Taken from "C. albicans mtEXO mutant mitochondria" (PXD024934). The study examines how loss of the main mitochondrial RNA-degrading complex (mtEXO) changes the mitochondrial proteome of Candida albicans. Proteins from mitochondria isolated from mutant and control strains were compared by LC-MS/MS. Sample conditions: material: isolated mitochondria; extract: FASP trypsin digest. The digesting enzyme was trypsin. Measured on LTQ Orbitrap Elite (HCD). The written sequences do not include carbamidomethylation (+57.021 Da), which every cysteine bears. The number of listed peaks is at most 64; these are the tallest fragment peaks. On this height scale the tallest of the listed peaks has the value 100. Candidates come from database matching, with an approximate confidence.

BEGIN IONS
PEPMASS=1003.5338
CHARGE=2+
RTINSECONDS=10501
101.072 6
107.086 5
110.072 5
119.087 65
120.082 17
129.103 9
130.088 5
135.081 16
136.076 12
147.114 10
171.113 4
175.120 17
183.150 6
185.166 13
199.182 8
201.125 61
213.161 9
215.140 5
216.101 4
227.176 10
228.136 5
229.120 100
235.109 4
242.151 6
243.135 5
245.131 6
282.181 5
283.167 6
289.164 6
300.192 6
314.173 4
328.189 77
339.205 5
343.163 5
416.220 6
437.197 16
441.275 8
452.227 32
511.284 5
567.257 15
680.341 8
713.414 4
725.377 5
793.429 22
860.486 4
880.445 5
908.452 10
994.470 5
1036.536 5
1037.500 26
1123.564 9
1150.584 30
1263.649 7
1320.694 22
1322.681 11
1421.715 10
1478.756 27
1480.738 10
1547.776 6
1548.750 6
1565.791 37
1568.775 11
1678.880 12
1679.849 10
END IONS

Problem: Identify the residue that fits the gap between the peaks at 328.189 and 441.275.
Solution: Gap of 113.086 observed, consistent with residue mass 113.084 for leucine or isoleucine (L/I).

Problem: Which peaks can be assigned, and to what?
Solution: 175.120 is y(1) | 289.164 is y(2) | 452.227 is y(3) | 567.257 is y(4) | 680.341 is y(5) | 793.429 is y(6) | 908.452 is y(7) | 1037.500 is y(8) | 1150.584 is y(9) | 1263.649 is y(10) | 1320.694 is y(11) | 1478.756 is y(13) | 1565.791 is y(14) | 1678.880 is y(15) | 229.120 is b(2) | 328.189 is b(3) | 441.275 is b(4) | 1547.776 is y(14)-18 | 1548.750 is y(14)-17 | 725.377 is b(8)-18 | 201.125 is a(2) | 300.192 is a(3) | 171.113 is internal GL | 185.166 is internal IV-28 | 199.182 is internal LI-28 | 213.161 is internal IV | 215.140 is internal IE-28 | 216.101 is internal GTG | 227.176 is internal LI | 243.135 is internal IE | 136.076 is imm(Y)

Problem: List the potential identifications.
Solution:
1) DIVISGTGLIEDLLDYNR (very strong, 99%)

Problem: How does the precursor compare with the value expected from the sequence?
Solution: Theory gives m/z 1003.5257; the error is then +8.1 ppm.

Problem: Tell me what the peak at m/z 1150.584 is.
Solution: You are looking at y(9) at m/z 1150.584, which corresponds to the last 9 residues (IEDLLDYNR), charge 1+.